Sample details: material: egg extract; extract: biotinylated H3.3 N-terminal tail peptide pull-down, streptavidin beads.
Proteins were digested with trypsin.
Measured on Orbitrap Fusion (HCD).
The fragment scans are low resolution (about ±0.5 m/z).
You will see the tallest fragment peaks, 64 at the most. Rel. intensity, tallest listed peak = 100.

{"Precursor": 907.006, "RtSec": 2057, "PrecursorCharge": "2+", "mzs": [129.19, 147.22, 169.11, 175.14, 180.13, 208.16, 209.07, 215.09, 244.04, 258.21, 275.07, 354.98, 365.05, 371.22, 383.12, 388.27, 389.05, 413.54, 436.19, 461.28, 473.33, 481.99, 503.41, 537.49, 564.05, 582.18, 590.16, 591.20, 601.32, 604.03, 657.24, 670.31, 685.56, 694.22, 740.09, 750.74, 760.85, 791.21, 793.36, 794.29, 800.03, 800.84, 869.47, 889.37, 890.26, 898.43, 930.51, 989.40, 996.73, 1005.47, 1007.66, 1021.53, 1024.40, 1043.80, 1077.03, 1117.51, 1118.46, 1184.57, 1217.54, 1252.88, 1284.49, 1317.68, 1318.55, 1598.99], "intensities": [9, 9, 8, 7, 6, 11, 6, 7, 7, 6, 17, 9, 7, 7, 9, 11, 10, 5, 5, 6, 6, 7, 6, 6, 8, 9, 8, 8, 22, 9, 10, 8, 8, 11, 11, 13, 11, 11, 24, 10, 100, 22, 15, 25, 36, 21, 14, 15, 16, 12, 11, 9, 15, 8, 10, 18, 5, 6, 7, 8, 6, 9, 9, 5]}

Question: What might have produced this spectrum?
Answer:
1. LTPALTVKEAQASNLEK (prob. 99%)

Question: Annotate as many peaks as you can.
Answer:
- y1, 147.22
- b2, 215.09
- y2-H2O, 258.21
- b4-H2O, 365.05
- y3-H2O, 371.22
- b4, 383.12
- y4, 503.41
- y5, 590.16
- y15(2+), 800.03
- y9, 989.40
- b10-NH3, 1007.66
- b10, 1024.40
- y10, 1117.51
- y10 iso1, 1118.46
- y12, 1317.68
- y12 iso1, 1318.55
- y15, 1598.99